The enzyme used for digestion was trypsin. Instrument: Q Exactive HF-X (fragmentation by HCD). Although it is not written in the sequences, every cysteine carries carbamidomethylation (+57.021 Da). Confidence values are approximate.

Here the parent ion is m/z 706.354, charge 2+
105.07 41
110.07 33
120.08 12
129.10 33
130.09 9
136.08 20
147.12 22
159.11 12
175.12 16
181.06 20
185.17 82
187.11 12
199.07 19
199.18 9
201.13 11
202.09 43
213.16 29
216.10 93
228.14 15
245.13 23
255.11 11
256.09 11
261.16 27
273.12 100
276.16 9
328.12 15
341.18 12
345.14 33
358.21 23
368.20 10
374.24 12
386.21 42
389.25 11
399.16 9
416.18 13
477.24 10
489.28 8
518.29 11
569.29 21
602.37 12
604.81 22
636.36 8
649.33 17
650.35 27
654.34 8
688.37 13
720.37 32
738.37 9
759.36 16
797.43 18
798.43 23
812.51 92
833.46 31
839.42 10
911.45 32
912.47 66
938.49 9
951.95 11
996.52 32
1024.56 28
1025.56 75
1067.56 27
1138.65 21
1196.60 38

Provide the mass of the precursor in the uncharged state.
M = (m/z − 1.00728) × 2 = 1410.693 Da.

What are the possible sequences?
SQEAYLAMELEK
Confidence in the match: confident, 99%

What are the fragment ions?
b2 = 216.10, y10 = 1196.60, y1-H2O = 129.10, b3 = 345.14, y6 = 720.37, y8 = 996.52, y7 = 833.46, y9 = 1067.56, y1 = 147.12, imm. Y = 136.08, b2-NH3 = 199.07, y5 = 649.33, b3-NH3 = 328.12, b4 = 416.18, y4 = 518.29, y3 = 389.25, EAYL internal = 477.24, y1-NH3 = 130.09, b4-NH3 = 399.16

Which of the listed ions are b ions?
b2, b3 and b4.

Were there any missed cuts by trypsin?
There are none.

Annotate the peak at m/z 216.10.
m/z 216.10 is b2: the first 2 residues (SQ), charge 1+.